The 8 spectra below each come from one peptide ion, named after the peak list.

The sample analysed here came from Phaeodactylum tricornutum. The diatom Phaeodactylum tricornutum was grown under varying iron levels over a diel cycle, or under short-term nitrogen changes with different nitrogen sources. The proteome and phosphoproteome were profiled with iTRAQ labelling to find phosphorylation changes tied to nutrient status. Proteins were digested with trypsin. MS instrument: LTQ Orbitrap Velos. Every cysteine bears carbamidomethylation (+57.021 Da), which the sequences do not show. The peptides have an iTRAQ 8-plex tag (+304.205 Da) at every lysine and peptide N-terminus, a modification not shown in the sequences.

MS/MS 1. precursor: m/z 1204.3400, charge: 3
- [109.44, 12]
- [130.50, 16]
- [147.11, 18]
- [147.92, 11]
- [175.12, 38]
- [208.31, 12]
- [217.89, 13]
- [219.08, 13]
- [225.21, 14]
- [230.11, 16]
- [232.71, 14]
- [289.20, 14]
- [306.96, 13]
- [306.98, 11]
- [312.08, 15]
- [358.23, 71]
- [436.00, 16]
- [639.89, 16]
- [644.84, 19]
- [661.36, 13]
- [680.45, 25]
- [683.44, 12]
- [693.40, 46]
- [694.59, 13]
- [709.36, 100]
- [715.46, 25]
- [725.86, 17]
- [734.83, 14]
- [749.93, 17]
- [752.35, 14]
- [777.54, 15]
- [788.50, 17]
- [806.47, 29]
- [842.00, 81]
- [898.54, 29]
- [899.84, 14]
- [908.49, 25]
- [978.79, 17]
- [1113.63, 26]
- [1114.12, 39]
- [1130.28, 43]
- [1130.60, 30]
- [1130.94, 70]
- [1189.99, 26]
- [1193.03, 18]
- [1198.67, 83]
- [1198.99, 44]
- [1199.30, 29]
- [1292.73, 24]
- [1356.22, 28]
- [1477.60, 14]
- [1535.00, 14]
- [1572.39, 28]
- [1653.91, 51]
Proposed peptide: YKELQDIIAILGIDELSEEDRLTVAR
ID confidence: fairly confident, 90%
Chemical formula: C146[13C]14H268N40[15N]2O51; Precursor mass error: -2.7 ppm
Assignments: y1 = 175.12; y6^2 = 358.23; y11^2 = 644.84; b6^2 = 693.40; y12^2 = 709.36; y6 = 715.46; b7^2 = 749.93; b8^2 = 806.47; b9^2 = 842.00; b10^2 = 898.54; y16^2 = 908.49; y20^2 = 1113.63; y20^2 13C = 1114.12; parent-NH3^3 = 1198.67; y24^2 = 1356.22; y25^2 = 1572.39

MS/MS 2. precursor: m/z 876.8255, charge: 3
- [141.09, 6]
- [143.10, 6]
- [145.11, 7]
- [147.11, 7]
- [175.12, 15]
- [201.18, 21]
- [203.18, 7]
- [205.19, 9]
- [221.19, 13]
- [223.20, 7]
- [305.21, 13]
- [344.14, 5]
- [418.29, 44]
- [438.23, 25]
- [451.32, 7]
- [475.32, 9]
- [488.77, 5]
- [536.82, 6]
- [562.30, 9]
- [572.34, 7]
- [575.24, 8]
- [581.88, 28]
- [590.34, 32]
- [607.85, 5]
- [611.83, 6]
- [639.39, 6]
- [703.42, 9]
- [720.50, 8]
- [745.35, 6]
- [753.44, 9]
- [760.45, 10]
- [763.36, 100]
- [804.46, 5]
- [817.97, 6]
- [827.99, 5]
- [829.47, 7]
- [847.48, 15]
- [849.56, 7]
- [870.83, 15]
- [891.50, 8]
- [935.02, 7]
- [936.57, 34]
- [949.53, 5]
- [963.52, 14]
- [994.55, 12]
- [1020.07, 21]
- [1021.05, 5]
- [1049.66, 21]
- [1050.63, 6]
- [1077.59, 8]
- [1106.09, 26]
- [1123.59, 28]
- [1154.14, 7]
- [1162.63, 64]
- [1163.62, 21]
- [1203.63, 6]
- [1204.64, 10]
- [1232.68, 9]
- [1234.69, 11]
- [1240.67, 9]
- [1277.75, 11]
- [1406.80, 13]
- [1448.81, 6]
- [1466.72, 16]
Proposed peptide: LGDLGSFEVEDLLSELKR
ID confidence: confident, 99%
Chemical formula: C103[13C]14H194N28[15N]2O37; Precursor mass error: -3.2 ppm
Assignments: y1 = 175.12; intact tag = 305.21; VED internal = 344.14; b1 = 418.29; b2 = 475.32; b3-H2O = 572.34; y7^2 = 581.88; b3 = 590.34; y8^2 = 639.39; b4 = 703.42; y3 = 720.50; y10^2 = 753.44; b5 = 760.45; y11^2 = 817.97; b6-H2O = 829.47; b6 = 847.48; y4 = 849.56; parent-H2O^3 = 870.83; y12^2 = 891.50; y13^2 = 935.02; y5 = 936.57; y14^2 = 963.52; b7 = 994.55; y15^2 = 1020.07; y6 = 1049.66; y16^2 = 1077.59; y17^2 = 1106.09; b8 = 1123.59; b9-H2O = 1204.64; y8 = 1277.75; y9 = 1406.80; b11 = 1466.72

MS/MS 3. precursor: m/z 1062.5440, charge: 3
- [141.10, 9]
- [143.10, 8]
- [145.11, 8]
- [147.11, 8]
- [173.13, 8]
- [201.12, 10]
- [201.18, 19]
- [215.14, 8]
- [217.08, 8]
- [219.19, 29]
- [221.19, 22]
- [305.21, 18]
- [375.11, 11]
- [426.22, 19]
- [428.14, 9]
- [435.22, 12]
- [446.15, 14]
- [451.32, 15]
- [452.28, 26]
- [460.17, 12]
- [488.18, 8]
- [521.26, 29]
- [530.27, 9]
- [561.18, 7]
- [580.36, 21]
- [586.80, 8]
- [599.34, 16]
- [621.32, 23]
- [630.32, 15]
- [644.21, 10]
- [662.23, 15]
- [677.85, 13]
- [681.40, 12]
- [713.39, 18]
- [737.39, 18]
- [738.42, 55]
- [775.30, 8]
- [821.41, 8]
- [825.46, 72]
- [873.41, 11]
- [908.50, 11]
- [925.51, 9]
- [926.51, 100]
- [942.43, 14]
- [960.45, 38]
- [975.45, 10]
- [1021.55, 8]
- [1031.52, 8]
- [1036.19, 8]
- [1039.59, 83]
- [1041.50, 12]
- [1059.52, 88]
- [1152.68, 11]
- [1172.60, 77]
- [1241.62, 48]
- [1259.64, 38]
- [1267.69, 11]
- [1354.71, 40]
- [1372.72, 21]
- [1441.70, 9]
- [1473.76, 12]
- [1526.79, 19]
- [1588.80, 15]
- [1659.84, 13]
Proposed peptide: FFNCSVLSITDAGDSDILTSGTKE
ID confidence: confident, 99%
Chemical formula: C124[13C]14H221N33[15N]2O48S; Precursor mass error: +1.3 ppm
Assignments: LS-CO internal = 173.13; LS internal = 201.12; IT internal = 215.14; TD internal = 217.08; intact tag = 305.21; GDSD internal = 375.11; b1 = 452.28; y2 = 580.36; b2 = 599.34; y3 = 681.40; b3 = 713.39; y4 = 738.42; y5 = 825.46; b4 = 873.41; y6-H2O = 908.50; y6 = 926.51; b5-H2O = 942.43; b5 = 960.45; a6 = 1031.52; y7 = 1039.59; b6-H2O = 1041.50; b6 = 1059.52; y8 = 1152.68; b7 = 1172.60; b8-H2O = 1241.62; b8 = 1259.64; y9 = 1267.69; y10 = 1354.71; b9 = 1372.72; b10 = 1473.76; y12 = 1526.79; b11 = 1588.80; b12 = 1659.84

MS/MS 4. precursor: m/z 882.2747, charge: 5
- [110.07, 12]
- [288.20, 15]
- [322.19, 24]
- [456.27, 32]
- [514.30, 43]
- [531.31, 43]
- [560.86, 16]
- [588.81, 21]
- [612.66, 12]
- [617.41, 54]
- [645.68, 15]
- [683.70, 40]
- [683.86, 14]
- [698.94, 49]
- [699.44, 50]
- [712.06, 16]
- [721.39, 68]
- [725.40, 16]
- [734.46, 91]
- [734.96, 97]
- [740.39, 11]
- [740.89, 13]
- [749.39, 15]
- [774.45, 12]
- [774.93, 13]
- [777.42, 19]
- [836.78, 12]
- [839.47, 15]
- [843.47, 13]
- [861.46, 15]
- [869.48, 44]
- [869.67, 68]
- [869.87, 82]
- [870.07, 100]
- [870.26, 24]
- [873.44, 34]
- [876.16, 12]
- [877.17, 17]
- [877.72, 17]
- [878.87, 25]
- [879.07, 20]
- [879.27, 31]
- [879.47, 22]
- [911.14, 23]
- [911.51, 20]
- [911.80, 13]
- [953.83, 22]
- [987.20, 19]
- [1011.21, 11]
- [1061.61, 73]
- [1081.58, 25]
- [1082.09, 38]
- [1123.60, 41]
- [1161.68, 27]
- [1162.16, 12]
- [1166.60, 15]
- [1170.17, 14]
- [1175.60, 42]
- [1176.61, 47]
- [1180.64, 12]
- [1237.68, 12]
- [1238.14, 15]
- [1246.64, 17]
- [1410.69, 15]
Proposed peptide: LQVEHPVTEM[Oxidation]ITHVNLPACQLQVAM[Oxidation]GLPLSHIPEIR
ID confidence: fairly confident, 90%
Chemical formula: C187[13C]7H320N53[15N]O56S3; Precursor mass error: +3.4 ppm
Assignments: imm H = 110.07; y2 = 288.20; y8^3 = 322.19; b5^2 = 456.27; y4 = 514.30; y9^2 = 531.31; b13^3 = 612.66; b14^3 = 645.68; b15^3 = 683.70; b16^3 = 721.39; y13^2 = 725.40; y20^3 = 749.39; y14^2 = 774.93; b18^3 = 777.42; parent-CH4SO^5 = 869.48; parent-CH4SO^5 13C = 869.67; parent-CH4SO^5 13C2 = 869.87; parent-CH4SO^5 13C3 = 870.07; b20^3 = 873.44; parent-NH3^5 = 878.87; parent-NH3^5 13C = 879.07; parent-NH3^5 13C2 = 879.27; parent-NH3^5 13C3 = 879.47; b21^3 = 911.14; b22^3 = 953.83; y9 = 1061.61; b16^2 = 1081.58; b16^2 13C = 1082.09; y20^2 = 1123.60

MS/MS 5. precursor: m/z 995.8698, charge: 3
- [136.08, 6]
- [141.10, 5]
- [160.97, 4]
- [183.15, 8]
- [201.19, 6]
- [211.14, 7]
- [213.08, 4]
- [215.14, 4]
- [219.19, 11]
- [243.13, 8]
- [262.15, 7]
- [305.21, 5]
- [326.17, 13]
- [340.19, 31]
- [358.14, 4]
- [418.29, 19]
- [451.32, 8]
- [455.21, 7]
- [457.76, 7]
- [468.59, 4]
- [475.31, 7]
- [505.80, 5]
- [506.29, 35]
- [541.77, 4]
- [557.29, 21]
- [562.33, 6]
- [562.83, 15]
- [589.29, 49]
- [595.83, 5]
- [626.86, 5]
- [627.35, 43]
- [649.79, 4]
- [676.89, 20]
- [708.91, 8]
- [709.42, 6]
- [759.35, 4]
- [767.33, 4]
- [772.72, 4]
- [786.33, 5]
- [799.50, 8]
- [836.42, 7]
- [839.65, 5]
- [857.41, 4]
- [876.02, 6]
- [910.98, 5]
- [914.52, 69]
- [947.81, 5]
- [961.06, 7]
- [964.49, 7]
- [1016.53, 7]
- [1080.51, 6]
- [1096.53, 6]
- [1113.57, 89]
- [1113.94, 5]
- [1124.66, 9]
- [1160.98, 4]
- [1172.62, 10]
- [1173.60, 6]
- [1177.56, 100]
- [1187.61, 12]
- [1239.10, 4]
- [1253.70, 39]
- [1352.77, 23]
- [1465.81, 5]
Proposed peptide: LGPGGLDPLEVIETLPPGM[Oxidation]VAAFESR
ID confidence: fairly confident, 90%
Chemical formula: C127[13C]7H217N32[15N]O41S; Precursor mass error: +1.3 ppm
Assignments: y2 = 262.15; LDP internal = 326.17; PLE internal = 340.19; b1 = 418.29; y8-NH3^2 = 455.21; b2 = 475.31; y11-CH4SO^2 = 557.29; y11^2 = 589.29; b6 = 799.50; b7 = 914.52; y10 = 1080.51; y11-CH4SO = 1113.57; b9 = 1124.66; y11 = 1177.56; b10 = 1253.70; b11 = 1352.77

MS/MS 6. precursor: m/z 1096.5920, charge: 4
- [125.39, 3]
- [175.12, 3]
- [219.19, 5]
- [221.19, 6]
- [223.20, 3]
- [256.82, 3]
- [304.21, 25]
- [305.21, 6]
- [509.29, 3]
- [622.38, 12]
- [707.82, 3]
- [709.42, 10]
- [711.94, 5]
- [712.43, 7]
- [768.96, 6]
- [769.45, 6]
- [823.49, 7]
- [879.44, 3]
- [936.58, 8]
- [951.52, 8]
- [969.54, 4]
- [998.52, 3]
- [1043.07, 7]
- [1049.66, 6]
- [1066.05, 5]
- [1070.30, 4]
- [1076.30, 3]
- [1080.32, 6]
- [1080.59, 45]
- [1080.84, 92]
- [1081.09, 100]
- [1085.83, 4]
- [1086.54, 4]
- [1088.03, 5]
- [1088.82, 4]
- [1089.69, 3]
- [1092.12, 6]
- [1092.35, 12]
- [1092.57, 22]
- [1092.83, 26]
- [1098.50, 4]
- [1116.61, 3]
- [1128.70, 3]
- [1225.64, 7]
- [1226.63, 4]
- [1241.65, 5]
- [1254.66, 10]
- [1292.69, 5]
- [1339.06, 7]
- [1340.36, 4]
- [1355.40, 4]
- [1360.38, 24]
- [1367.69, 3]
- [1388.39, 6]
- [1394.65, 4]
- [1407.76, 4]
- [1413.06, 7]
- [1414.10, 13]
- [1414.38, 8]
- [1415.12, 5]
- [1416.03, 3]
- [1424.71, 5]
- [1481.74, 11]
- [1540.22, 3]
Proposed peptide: GFISPYFITNTEKM[Oxidation]EVSYDNPYILLTDKR
ID confidence: fairly confident, 90%
Chemical formula: C180[13C]21H312N45[15N]3O58S; Precursor mass error: +2.6 ppm
Assignments: y1 = 175.12; y2^2 = 304.21; intact tag = 305.21; b2 = 509.29; b3 = 622.38; b4 = 709.42; y9^2 = 711.94; y10^2 = 768.96; y4 = 823.49; y5 = 936.58; y13^2 = 951.52; b6 = 969.54; y6 = 1049.66; parent-CH4SO^4 = 1080.59; parent-CH4SO^4 13C = 1080.84; parent-CH4SO^4 13C2 = 1081.09; parent-NH3^4 = 1092.35; b7 = 1116.61; y25^3 = 1225.64; b16^2 = 1241.65; y26^3 = 1254.66

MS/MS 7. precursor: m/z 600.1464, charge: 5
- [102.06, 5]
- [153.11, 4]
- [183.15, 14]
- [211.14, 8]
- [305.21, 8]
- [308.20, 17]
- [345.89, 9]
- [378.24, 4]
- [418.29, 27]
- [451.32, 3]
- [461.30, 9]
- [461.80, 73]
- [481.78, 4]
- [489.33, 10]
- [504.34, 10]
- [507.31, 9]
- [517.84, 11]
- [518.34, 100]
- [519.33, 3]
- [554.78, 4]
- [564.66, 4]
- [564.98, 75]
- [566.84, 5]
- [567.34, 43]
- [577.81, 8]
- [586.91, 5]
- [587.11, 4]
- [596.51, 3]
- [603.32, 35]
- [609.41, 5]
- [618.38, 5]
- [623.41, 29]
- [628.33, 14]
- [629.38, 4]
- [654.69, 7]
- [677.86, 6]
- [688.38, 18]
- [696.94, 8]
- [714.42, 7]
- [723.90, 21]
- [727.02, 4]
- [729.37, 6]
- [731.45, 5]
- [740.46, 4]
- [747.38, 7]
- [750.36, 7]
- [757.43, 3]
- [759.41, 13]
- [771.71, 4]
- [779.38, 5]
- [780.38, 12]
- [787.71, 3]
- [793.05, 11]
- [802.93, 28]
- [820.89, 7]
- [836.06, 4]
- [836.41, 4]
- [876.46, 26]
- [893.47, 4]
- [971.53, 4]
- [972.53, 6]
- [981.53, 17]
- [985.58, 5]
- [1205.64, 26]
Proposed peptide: GQKIPIFSAAGLPHNEVAAQIAR
ID confidence: fairly confident, 90%
Chemical formula: C121[13C]14H222N38[15N]2O36; Precursor mass error: -7.5 ppm
Assignments: imm E = 102.06; IP-CO internal = 183.15; IP internal = 211.14; b3^2 = 461.80; b4^2 = 518.34; y11^2 = 603.32; b6^2 = 623.41; y19^3 = 654.69; y13^2 = 688.38; b7^2 = 696.94; y14^2 = 723.90; b8-H2O^2 = 731.45; b8^2 = 740.46; y15^2 = 759.41; y16^2 = 802.93; y17^2 = 876.46; y9 = 971.53; y19-H2O^2 = 972.53; y19^2 = 981.53; y11 = 1205.64

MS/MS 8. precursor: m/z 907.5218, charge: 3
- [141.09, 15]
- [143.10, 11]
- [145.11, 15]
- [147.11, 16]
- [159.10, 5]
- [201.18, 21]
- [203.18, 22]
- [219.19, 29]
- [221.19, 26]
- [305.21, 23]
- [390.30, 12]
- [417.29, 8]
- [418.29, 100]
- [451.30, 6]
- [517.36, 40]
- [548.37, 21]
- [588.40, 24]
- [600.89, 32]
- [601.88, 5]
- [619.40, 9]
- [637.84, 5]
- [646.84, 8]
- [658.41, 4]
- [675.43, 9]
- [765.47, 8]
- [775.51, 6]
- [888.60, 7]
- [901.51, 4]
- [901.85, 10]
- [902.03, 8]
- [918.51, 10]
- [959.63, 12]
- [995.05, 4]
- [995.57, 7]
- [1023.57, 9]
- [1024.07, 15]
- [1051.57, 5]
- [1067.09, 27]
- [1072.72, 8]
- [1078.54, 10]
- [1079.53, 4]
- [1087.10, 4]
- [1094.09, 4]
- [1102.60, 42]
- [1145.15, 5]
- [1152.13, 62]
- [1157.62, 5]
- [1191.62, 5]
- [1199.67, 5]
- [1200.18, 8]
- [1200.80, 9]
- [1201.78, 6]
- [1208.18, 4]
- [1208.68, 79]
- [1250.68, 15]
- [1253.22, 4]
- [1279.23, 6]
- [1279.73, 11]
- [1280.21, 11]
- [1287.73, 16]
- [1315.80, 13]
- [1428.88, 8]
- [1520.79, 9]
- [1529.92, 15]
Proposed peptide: IVASGGECITLDQLALRAPK
ID confidence: confident, 99%
Chemical formula: C105[13C]14H206N32[15N]2O35S; Precursor mass error: -2.9 ppm
Assignments: intact tag = 305.21; a1 = 390.30; b1 = 418.29; b2 = 517.36; y2 = 548.37; b3 = 588.40; y8^2 = 600.89; y3 = 619.40; y9^2 = 658.41; b4 = 675.43; y11^2 = 765.47; y4 = 775.51; y5 = 888.60; parent-H2O^3 = 901.51; parent-NH3^3 = 901.85; y13^2 = 902.03; b7 = 918.51; y6 = 959.63; y15^2 = 995.05; y16^2 = 1023.57; y16^2 13C = 1024.07; b17^2 = 1051.57; y17^2 = 1067.09; y7 = 1072.72; b8 = 1078.54; b18^2 = 1087.10; y18-NH3^2 = 1094.09; y18^2 = 1102.60; y19^2 = 1152.13; b9 = 1191.62; y9 = 1315.80; y10 = 1428.88; b12 = 1520.79; y11 = 1529.92